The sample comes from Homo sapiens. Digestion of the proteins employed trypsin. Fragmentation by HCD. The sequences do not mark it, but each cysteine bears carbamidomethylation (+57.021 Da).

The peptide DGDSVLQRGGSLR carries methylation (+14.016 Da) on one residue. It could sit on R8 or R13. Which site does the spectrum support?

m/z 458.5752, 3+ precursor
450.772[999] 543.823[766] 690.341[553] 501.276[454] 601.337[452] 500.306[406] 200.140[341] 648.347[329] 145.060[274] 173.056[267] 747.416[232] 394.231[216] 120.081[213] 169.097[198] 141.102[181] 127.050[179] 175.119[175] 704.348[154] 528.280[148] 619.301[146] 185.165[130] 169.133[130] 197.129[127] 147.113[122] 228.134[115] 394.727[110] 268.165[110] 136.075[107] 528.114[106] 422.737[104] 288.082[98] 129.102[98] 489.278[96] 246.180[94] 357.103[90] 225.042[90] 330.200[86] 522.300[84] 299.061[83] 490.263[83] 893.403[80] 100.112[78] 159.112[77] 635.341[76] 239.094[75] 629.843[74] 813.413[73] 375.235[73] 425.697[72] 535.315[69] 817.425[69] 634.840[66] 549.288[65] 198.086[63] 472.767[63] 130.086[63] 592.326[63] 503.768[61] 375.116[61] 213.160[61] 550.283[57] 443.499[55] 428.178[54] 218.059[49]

The assignment to R8 agrees with y_1 at 175.119, y_3 at 375.235 and y_5 at 489.278, while the assignment to R13 does not. DGDSVLQR(me)GGSLR, modified at R8.

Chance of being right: 0.99
Fragment assignments:
* 145.06 = a_2
* 173.06 = b_2
* 175.12 = y_1
* 185.17 = int VL-CO
* 213.16 = int VL
* 288.08 = b_3
* 330.20 = y_6^2
* 357.10 = b_4-H2O
* 375.12 = b_4
* 375.24 = y_3
* 394.23 = y_7^2
* 450.77 = y_8^2
* 489.28 = y_5
* 500.31 = y_9^2
* 543.82 = y_10^2
* 592.33 = y_11-H2O^2
* 601.34 = y_11^2
* 629.84 = y_12^2